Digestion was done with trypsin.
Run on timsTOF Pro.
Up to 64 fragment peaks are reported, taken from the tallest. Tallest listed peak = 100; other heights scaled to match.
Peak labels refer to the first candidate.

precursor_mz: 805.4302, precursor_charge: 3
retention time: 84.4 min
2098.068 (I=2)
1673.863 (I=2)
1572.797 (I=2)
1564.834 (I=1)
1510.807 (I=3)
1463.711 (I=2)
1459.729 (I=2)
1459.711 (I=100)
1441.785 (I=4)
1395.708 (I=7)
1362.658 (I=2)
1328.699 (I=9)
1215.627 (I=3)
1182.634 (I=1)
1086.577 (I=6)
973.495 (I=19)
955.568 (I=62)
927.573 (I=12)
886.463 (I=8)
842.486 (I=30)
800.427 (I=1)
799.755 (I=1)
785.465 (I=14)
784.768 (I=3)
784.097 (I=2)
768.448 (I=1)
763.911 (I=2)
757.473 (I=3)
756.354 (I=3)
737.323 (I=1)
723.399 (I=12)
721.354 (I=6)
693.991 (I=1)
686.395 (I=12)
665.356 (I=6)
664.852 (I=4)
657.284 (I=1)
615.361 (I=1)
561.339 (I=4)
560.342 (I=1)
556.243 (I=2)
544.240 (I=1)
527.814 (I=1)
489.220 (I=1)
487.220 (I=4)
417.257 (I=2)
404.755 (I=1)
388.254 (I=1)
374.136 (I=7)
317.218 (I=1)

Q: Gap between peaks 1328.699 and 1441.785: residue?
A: For a gap of 113.086, the match is leucine or isoleucine (L/I), with residue mass 113.084.

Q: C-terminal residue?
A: Residue: lysine (K).

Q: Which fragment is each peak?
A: 1459.711 [y13] | 955.568 [b9] | 842.486 [b8] | 973.495 [y9] | 785.465 [b7] | 723.399 [y7] | 686.395 [b6] | 927.573 [a9] | 1328.699 [b12] | 886.463 [y8] | 1395.708 [y13-64] | 374.136 [PM(ox)E internal] | 721.354 [y13-18^2] | 1086.577 [y10] | 487.220 [LPM(ox)E internal] | 1441.785 [b13] | 664.852 [b12^2] | 757.473 [a7] | 1215.627 [y11] | 1510.807 [b14-18] | 1572.797 [y14] | 417.257 [b3] | 1362.658 [y12] | 1673.863 [b15-18] | 2098.068 [b19] | 784.097 [parent-64^3] | 560.342 [y6] | 1182.634 [b11-17] | 388.254 [y4] | 317.218 [y3] | 615.361 [b5] | 799.755 [parent-17^3]

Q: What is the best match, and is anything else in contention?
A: RIFPTAVGLPM(ox)ELSYYTAAVAK
Estimated confidence: 0.99

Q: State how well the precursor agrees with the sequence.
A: The error is -1.2 ppm, given a calculated m/z of 805.4311.

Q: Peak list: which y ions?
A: y3, y4, y6, y7, y8, y9, y10, y11, y12, y13 and y14.

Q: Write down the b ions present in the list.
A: b3, b5, b6, b7, b8, b9, b12, b13 and b19.

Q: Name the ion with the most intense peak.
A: m/z: 1459.711 | Ion: y13 | Description: the last 13 residues (PMELSYYTAAVAK), charge 1+